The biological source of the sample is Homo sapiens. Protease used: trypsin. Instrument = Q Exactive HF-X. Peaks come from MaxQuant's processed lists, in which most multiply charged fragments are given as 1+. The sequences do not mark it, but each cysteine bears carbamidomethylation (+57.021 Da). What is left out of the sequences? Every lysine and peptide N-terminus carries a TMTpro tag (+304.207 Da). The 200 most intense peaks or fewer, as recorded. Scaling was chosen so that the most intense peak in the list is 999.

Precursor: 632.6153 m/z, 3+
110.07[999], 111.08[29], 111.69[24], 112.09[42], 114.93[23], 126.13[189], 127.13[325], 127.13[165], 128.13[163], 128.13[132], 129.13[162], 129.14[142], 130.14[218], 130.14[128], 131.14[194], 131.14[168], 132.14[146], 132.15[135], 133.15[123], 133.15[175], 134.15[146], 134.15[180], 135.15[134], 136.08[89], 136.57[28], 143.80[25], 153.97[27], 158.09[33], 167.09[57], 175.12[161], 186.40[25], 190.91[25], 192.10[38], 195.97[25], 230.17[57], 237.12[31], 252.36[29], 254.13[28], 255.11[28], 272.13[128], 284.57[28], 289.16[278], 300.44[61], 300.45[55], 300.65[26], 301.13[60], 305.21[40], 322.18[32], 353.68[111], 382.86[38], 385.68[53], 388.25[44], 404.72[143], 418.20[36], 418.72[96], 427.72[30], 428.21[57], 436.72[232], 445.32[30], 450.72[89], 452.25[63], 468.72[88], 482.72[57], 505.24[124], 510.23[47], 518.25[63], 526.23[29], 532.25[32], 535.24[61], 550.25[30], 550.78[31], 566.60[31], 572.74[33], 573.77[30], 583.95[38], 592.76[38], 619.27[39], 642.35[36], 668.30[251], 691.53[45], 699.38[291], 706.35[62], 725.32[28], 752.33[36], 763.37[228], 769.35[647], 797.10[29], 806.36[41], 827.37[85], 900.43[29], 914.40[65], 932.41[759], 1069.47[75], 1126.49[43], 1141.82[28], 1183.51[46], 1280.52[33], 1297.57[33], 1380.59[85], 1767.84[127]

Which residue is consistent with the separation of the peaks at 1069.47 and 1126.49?
The spacing of 57.02 matches glycine (G), whose residue mass is 57.02.

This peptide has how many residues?
The peptide is 13 residues long.

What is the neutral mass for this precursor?
Applying (m/z − 1.00728) × 3 yields 1894.824 Da.

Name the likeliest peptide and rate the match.
M(+15.99)M(+15.99)NGGHYTYSENR, confident, 99%

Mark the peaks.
[(110.07, "imm H"), (111.08, "imm H iso1"), (112.09, "imm R-17"), (126.13, "reporter ion"), (127.13, "reporter ion"), (127.13, "reporter ion"), (128.13, "reporter ion"), (128.13, "reporter ion"), (129.13, "reporter ion"), (129.14, "reporter ion"), (130.14, "reporter ion"), (130.14, "reporter ion"), (131.14, "reporter ion"), (131.14, "reporter ion"), (132.14, "reporter ion"), (132.15, "reporter ion"), (133.15, "reporter ion"), (133.15, "reporter ion"), (134.15, "reporter ion"), (134.15, "reporter ion"), (135.15, "reporter ion"), (136.08, "imm Y"), (158.09, "y(1)-17"), (175.12, "y(1)"), (272.13, "y(2)-17"), (289.16, "y(2)"), (301.13, "internal-HY"), (305.21, "tag ion"), (418.20, "y(3)"), (452.25, "b(1)"), (482.72, "b(6)^2"), (505.24, "y(4)"), (526.23, "y(8)-18^2"), (535.24, "y(8)^2"), (668.30, "y(5)"), (706.35, "b(4)-64"), (763.37, "b(5)-64"), (769.35, "y(6)"), (827.37, "b(5)"), (900.43, "b(6)-64"), (914.40, "y(7)-18"), (932.41, "y(7)"), (1069.47, "y(8)"), (1126.49, "y(9)"), (1183.51, "y(10)"), (1280.52, "y(11)-17"), (1297.57, "y(11)"), (1380.59, "y(12)-64")]

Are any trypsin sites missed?
The peptide contains none.

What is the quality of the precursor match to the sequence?
The expected m/z is 632.6160, making the error -1.2 ppm.